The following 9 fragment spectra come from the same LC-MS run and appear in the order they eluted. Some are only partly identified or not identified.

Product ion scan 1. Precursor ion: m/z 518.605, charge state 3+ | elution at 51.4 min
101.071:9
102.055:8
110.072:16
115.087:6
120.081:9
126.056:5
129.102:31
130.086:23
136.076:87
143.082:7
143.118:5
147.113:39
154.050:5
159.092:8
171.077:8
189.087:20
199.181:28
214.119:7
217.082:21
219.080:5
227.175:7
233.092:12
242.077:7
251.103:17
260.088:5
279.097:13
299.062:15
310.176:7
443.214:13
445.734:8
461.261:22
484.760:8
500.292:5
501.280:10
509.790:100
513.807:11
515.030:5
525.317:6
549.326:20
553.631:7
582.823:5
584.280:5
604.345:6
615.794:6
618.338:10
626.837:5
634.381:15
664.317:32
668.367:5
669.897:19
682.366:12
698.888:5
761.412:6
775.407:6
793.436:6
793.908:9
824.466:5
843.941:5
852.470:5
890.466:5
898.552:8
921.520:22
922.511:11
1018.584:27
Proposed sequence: YDSGIPPYSRASLK
Posterior probability: 0.90
Explained intensity: 46%; Bonds covered: 5 of 13; Protein match: Voltage-gated potassium channel subunit beta-2 (Kcnab2, P62482); Order taken from the database: Y1-D2, S3-I5, Y8-L13
Explained peaks:
* 147.113 = y1
* 824.466 = y7
* 921.520 = y8
* 461.261 = y8(2+)
* 1018.584 = y9
* 509.790 = y9(2+)
* 279.097 = b2
* 129.102 = y1-H2O
* 130.086 = y1-NH3
* 501.280 = y9-NH3(2+)
* 251.103 = a2
* 242.077 = DSG-H2O internal
* 260.088 = DSG internal
* 136.076 = Y immonium

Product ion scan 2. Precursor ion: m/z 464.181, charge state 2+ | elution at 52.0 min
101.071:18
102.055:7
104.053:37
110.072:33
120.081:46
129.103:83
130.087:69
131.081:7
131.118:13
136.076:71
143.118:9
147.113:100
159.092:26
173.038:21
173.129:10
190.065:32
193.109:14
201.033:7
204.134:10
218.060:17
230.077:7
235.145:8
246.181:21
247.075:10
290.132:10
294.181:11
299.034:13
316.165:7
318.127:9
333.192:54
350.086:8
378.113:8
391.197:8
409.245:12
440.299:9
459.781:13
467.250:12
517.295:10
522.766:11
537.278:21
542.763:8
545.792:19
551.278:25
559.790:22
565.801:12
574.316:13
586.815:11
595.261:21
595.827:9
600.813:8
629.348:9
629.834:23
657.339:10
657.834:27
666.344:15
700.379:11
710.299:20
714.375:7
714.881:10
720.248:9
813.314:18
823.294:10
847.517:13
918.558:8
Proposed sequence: NCDMMWK
Posterior probability: 0.98
Explained intensity: 40%; Bonds covered: 4 of 6; Protein match: Dihydropteridine reductase (Qdpr, Q8BVI4); Order taken from the database: D3-M5
Explained peaks:
* 147.113 = y1
* 333.192 = y2
* 710.299 = y5
* 813.314 = y6
* 218.060 = b2
* 129.103 = y1-H2O
* 130.087 = y1-NH3
* 316.165 = y2-NH3
* 201.033 = b2-NH3
* 190.065 = a2
* 350.086 = CDM internal
* 378.113 = DMM internal
* 104.053 = M immonium
* 159.092 = W immonium

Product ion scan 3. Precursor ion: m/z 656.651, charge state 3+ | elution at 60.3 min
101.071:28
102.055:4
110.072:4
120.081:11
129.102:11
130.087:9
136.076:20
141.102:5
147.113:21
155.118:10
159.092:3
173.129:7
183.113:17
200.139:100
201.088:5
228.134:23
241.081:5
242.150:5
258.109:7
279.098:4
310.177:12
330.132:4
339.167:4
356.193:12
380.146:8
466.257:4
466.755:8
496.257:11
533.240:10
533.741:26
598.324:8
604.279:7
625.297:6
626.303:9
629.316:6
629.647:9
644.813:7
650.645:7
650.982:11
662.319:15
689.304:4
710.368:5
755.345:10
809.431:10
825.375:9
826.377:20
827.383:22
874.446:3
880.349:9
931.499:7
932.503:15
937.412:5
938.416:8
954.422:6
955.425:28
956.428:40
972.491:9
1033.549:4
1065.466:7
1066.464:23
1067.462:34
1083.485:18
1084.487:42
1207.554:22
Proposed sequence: QQNSRLVYVCDPVM[Oxidation]GDK
Posterior probability: 0.60
Explained peaks:
* 147.113 = y1
* 662.319 = y6
* 880.349 = y8
* 129.102 = y1-H2O
* 130.087 = y1-NH3
* 598.324 = y6-CH4SO
* 710.368 = b6-NH3
* 809.431 = b7-NH3
* 972.491 = b8-NH3
* 644.813 = b11-H2O(2+)
* 101.071 = a1
* 650.645 = p-H2O(3+)
* 650.982 = p-NH3(3+)
* 136.076 = Y immonium
Likely also present: NLQEAEEWYK [z=2] - b2 228.134, y2 310.177, b3 356.193, y3 496.257, y4 625.297, y6 825.375, y7 954.422

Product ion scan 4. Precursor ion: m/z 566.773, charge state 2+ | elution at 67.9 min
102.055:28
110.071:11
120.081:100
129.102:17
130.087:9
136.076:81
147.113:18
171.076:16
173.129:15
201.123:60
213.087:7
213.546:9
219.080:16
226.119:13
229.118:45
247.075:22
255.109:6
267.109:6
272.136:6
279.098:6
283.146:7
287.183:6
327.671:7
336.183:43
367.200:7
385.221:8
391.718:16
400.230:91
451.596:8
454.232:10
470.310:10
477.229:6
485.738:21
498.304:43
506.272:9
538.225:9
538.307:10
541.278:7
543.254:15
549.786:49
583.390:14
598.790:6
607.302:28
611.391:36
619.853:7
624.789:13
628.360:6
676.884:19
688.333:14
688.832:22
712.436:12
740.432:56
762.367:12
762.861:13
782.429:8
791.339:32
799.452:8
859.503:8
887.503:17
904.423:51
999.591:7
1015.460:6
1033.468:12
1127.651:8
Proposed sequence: VELCSFSGYK
Posterior probability: 0.99
Explained intensity: 38%; Bonds covered: 7 of 9; Protein match: Large ribosomal subunit protein eL24 (Rpl24, Q8BP67); Order taken from the database: S5-F6, G8-Y9
Explained peaks:
* 147.113 = y1
* 367.200 = y3
* 454.232 = y4
* 688.333 = y6
* 791.339 = y7
* 904.423 = y8
* 1033.468 = y9
* 229.118 = b2
* 129.102 = y1-H2O
* 130.087 = y1-NH3
* 1015.460 = y9-H2O
* 201.123 = a2
* 102.055 = E immonium
* 120.081 = F immonium
* 136.076 = Y immonium

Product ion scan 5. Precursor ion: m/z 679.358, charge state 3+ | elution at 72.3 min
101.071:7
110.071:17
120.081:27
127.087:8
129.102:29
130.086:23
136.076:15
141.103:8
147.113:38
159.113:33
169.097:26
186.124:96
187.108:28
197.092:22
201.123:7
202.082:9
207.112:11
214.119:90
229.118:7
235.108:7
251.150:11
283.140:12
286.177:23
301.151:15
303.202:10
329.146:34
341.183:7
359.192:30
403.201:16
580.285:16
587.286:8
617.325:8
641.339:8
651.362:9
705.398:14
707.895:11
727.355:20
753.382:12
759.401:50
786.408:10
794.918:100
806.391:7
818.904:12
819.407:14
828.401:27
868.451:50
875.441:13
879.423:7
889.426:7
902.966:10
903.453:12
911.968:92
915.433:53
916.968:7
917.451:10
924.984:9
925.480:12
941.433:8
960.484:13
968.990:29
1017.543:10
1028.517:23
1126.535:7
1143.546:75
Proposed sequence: VNSFACLRQPSQGPTFGVK
Posterior probability: 0.90
Explained intensity: 58%; Bonds covered: 10 of 18; Protein match: Monofunctional C1-tetrahydrofolate synthase, mitochondrial (Mthfd1l, Q3V3R1); Order taken from the database: L7-Q9, P10-Q12, G13-F16, G17-V18
Explained peaks:
* 147.113 = y1
* 303.202 = y3
* 705.398 = y7
* 1017.543 = y10
* 707.895 = y13(2+)
* 759.401 = y14(2+)
* 794.918 = y15(2+)
* 868.451 = y16(2+)
* 911.968 = y17(2+)
* 968.990 = y18(2+)
* 214.119 = b2
* 301.151 = b3
* 129.102 = y1-H2O
* 130.086 = y1-NH3
* 286.177 = y3-NH3
* 903.453 = y9-NH3
* 786.408 = y15-NH3(2+)
* 902.966 = y17-H2O(2+)
* 960.484 = y18-NH3(2+)
* 197.092 = b2-NH3
* 283.140 = b3-H2O
* 186.124 = a2
* 202.082 = NS internal
* 207.112 = SF-CO internal
* 235.108 = SF internal
* 403.201 = GPTF internal
* 101.071 = Q immonium
* 120.081 = F immonium
Likely also present: NVDLSTFYQNR [z=2] - b3 329.146, y4 580.285, y5 727.355, y6 828.401, y7 915.433, y8 1028.517, y9 1143.546

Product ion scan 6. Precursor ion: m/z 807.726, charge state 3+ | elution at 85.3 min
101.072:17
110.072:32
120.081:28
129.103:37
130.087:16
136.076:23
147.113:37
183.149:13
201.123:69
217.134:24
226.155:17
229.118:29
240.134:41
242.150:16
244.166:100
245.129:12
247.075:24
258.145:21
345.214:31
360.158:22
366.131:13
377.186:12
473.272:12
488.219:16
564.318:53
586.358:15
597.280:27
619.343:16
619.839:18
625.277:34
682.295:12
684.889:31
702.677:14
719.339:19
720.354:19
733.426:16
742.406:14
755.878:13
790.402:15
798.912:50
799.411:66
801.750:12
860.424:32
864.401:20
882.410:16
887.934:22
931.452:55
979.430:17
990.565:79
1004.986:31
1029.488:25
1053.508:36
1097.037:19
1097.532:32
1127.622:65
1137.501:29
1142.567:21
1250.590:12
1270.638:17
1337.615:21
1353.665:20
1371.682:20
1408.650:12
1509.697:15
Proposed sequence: DISPFSYTAPRYQTNPCIGYK
Posterior probability: 0.90
Explained intensity: 30%; Bonds covered: 8 of 20; Protein match: Integrin beta-5 (Itgb5, O70309); Order taken from the database: D1-I2, Y7-T8, P10-Y20
Explained peaks:
* 147.113 = y1
* 720.354 = y12(2+)
* 755.878 = y13(2+)
* 887.934 = y15(2+)
* 931.452 = y16(2+)
* 1004.986 = y17(2+)
* 1053.508 = y18(2+)
* 702.677 = y18(3+)
* 1097.037 = y19(2+)
* 229.118 = b2
* 129.103 = y1-H2O
* 130.087 = y1-NH3
* 1509.697 = b13-NH3
* 201.123 = a2
* 101.072 = Q immonium
* 120.081 = F immonium
* 136.076 = Y immonium
* 1097.532 = y19(2+) 13C

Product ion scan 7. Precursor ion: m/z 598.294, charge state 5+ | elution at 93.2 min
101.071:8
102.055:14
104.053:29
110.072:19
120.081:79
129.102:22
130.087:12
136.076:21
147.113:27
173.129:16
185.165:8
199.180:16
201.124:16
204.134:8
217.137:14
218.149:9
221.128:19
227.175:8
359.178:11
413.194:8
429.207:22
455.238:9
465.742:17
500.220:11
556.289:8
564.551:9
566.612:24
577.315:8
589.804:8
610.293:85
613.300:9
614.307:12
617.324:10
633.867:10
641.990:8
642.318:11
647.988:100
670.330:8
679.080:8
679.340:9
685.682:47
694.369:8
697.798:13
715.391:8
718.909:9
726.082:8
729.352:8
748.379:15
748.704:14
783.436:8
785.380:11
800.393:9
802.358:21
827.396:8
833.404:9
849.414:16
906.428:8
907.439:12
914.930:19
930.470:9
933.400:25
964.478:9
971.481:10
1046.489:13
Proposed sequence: FQHQGFGMLLMEEAERIAREEHGSGK
Posterior probability: 0.90
Explained intensity: 58%; Bonds covered: 8 of 25; Protein match: Elongator complex protein 3 (Elp3, Q9CZX0); Order taken from the database: F1-H3, Q4-G7, E12-S24
Explained peaks:
* 147.113 = y1
* 204.134 = y2
* 849.414 = y15(2+)
* 566.612 = y15(3+)
* 914.930 = y16(2+)
* 610.293 = y16(3+)
* 971.481 = y17(2+)
* 647.988 = y17(3+)
* 685.682 = y18(3+)
* 413.194 = b3
* 802.358 = b7
* 933.400 = b8
* 1046.489 = b9
* 129.102 = y1-H2O
* 130.087 = y1-NH3
* 906.428 = y16-NH3(2+)
* 199.180 = LL-CO internal
* 227.175 = LL internal
* 101.071 = Q immonium
* 102.055 = E immonium
* 104.053 = M immonium
* 110.072 = H immonium
* 120.081 = F immonium

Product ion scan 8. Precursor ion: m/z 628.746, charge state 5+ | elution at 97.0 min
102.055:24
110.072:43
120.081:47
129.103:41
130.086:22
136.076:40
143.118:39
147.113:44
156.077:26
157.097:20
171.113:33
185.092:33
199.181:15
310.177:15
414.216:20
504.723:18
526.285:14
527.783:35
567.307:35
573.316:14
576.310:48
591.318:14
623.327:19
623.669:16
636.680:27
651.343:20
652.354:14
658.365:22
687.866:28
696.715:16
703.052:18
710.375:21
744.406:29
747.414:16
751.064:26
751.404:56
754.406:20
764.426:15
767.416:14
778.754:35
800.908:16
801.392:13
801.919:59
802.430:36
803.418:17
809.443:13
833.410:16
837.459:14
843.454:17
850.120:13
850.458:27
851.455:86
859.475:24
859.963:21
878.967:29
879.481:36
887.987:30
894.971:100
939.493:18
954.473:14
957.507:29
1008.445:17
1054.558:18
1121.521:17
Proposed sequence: GLTPARAAEILARDGPNALTPPPTTPEWVK
Posterior probability: 0.60
Explained peaks:
* 147.113 = y1
* 957.507 = y8
* 1054.558 = y9
* 527.783 = y9(2+)
* 576.310 = y10(2+)
* 171.113 = b2
* 887.987 = b18(2+)
* 129.103 = y1-H2O
* 130.086 = y1-NH3
* 939.493 = y8-H2O
* 567.307 = y10-H2O(2+)
* 710.375 = y13-NH3(2+)
* 843.454 = b17-H2O(2+)
* 143.118 = a2
* 591.318 = PPPTTP internal
* 102.055 = E immonium

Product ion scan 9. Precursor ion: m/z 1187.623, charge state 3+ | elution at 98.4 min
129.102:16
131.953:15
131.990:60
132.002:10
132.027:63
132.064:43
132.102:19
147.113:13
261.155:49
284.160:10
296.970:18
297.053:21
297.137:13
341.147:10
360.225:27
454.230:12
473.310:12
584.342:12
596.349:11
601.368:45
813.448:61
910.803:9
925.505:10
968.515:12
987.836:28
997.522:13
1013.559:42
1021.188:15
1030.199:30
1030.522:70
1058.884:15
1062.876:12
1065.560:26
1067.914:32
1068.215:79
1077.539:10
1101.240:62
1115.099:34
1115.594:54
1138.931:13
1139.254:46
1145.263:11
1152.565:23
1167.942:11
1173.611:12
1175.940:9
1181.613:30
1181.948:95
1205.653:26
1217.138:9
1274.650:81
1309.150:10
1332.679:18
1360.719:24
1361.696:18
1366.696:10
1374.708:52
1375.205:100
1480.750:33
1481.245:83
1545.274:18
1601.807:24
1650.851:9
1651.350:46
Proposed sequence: [Acetyl]-AVAVGRPSNEELRNLSLSGHVGFDSLPDQLVNK
Posterior probability: 0.90
Explained intensity: 52%; Bonds covered: 14 of 32; Protein match: Septin-11 (Septin11, Q8C1B7); Order taken from the database: A1-A3, V4-R6, P7-E11, L12-S18, G19-H20, G22-F23, S25-L26, P27-D28
Explained peaks:
* 147.113 = y1
* 261.155 = y2
* 360.225 = y3
* 473.310 = y4
* 601.368 = y5
* 813.448 = y7
* 1013.559 = y9
* 1332.679 = y12
* 284.160 = b3
* 596.349 = b6
* 1152.565 = b11
* 968.515 = b18(2+)
* 1065.560 = b20(2+)
* 1115.099 = b21(2+)
* 1217.138 = b23(2+)
* 1274.650 = b24(2+)
* 1374.708 = b26(2+)
* 1480.750 = b28(2+)
* 1650.851 = b31(2+)
* 129.102 = y1-H2O
* 584.342 = y5-NH3
* 1309.150 = b25-H2O(2+)
* 1181.613 = p-H2O(3+)
* 1181.948 = p-NH3(3+)
* 341.147 = PDQ internal
* 454.230 = LPDQ internal
* 1115.594 = b21(2+) 13C
* 1375.205 = b26(2+) 13C
* 1481.245 = b28(2+) 13C

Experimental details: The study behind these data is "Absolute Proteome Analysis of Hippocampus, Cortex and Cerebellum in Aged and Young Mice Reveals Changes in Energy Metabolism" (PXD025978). Sampled organism(s): Mus musculus. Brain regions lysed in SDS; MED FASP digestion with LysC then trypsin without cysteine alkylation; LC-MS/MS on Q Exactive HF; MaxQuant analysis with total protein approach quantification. Conditions of this sample: strain: C57BL/10J; extract: SDS lysate, MED FASP LysC and trypsin digest. Proteins were cut into peptides with trypsin. Instrument: Q Exactive HF; fragmentation: HCD.